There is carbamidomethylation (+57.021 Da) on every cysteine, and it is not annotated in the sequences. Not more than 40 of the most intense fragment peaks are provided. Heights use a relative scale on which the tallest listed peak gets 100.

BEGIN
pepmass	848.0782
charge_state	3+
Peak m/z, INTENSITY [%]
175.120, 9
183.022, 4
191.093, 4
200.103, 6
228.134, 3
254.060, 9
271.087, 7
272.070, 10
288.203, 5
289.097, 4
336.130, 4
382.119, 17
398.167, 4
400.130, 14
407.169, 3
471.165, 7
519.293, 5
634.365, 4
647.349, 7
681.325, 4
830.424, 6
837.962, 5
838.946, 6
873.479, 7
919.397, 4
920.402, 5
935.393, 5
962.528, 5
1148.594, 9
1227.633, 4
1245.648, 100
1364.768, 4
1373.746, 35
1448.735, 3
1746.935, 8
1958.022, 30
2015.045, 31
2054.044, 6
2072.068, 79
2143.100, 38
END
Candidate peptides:
- CGAQ[-17.0265]AGGPDASTIKPGETTIQGSVTR, probability 75%
Observed mass: 2541.213 Da
Peak assignments:
mz,ion
175.120,y1+
271.087,b3-H2O+
289.097,b3+
382.119,b4-H2O+
400.130,b4+
471.165,b5+
519.293,y5+
647.349,y6+
837.962,y16++
873.479,y17++
962.528,y9+
1148.594,y11+
1227.633,y12-H2O+
1245.648,y12+
1373.746,y13+
1958.022,y19+
2015.045,y20+
2054.044,y21-H2O+
2072.068,y21+
2143.100,y22+

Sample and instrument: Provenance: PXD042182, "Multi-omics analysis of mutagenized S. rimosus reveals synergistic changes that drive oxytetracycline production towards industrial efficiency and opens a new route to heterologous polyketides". Organism(s): Streptomyces rimosus subsp. rimosus. Conditions of this sample: material: cells. The protease here was trypsin. The experiment used Q Exactive HF as its mass spectrometer. Fragment peaks have been charge-reduced to 1+ wherever their charge could be determined.